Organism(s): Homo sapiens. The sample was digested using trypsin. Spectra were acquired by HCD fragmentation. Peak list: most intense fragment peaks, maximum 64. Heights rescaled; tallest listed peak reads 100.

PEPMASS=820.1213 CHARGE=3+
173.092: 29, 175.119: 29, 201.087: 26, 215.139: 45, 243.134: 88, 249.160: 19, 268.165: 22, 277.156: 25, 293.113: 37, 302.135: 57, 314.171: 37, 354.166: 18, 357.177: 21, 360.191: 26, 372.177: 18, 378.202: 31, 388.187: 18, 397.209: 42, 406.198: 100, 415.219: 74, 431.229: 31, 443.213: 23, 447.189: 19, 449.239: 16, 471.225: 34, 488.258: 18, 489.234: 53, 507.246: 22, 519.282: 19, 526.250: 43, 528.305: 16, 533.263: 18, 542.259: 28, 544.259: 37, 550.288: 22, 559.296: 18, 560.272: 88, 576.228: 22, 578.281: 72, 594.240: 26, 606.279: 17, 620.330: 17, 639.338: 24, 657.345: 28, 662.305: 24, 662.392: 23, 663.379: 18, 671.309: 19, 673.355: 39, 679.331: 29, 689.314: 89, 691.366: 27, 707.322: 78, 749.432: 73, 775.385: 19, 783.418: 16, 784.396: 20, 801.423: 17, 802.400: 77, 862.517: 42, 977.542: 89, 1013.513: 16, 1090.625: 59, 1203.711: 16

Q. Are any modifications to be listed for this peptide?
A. No.

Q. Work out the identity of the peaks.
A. 175.119 [y1+], 662.392 [y5+], 749.432 [y6+], 862.517 [y7+], 977.542 [y8+], 1090.625 [y9+], 1203.711 [y10+], 243.134 [b2+], 357.177 [b3+], 783.418 [b7+], 1013.513 [b9+], 215.139 [a2+], 314.171 [internal-LEA], 354.166 [internal-ELE-H2O], 372.177 [internal-ELE], 415.219 [internal-EALT]

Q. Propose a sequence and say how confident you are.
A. IENLEALTELEILDISFNLLR 99%